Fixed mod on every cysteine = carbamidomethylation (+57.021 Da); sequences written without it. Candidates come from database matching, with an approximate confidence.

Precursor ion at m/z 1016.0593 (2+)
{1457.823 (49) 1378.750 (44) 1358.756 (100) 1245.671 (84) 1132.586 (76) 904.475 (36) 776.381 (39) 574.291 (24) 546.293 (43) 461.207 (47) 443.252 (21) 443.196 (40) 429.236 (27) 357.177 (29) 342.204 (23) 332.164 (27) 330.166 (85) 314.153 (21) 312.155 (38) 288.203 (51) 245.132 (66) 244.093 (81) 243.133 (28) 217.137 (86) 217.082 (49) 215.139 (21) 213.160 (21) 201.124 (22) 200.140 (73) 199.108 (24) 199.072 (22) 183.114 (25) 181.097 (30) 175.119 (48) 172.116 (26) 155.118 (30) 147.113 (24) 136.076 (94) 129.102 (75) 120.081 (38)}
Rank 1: MLSELVLLDLKTEEELR (very high, 99%)
Molecular formula: C89H155N21O30S | Calculated mass: 2030.0969 Da | Share of listed intensity explained: 68% | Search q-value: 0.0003 | Protein's organism: Treponema denticola | Order taken from the database: M1-L2, D9-L10, T12-E13
Assignments:
{1457.823 (49)[y12] 1378.750 (44)[unknown] 1358.756 (100)[y11] 1245.671 (84)[y10] 1132.586 (76)[y9] 904.475 (36)[y7] 776.381 (39)[y6] 574.291 (24)[b5] 546.293 (43)[y4] 461.207 (47)[b4] 443.252 (21)[int. LSEL] 443.196 (40)[b4-H2O] 429.236 (27)[int. SELV] 357.177 (29)[unknown] 342.204 (23)[int. ELV] 332.164 (27)[b3] 330.166 (85)[int. LSE] 314.153 (21)[b3-H2O] 312.155 (38)[int. LSE-H2O] 288.203 (51)[y2] 245.132 (66)[b2] 244.093 (81)[unknown] 243.133 (28)[int. EL] 217.137 (86)[a2] 217.082 (49)[int. SE] 215.139 (21)[int. EL-CO] 213.160 (21)[int. LV] 201.124 (22)[int. LS] 200.140 (73)[unknown] 199.108 (24)[unknown] 199.072 (22)[int. SE-H2O] 183.114 (25)[int. LS-H2O] 181.097 (30)[unknown] 175.119 (48)[y1] 172.116 (26)[unknown] 155.118 (30)[unknown] 147.113 (24)[unknown] 136.076 (94)[unknown] 129.102 (75)[unknown] 120.081 (38)[unknown]}

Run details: Sample from Treponema denticola ATCC 35405. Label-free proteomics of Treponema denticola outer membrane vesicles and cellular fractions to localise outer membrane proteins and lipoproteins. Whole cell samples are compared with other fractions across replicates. Recorded for this sample: strain: ATCC 35405. Digestion: trypsin. Precursors were fragmented using HCD; instrument: Q Exactive.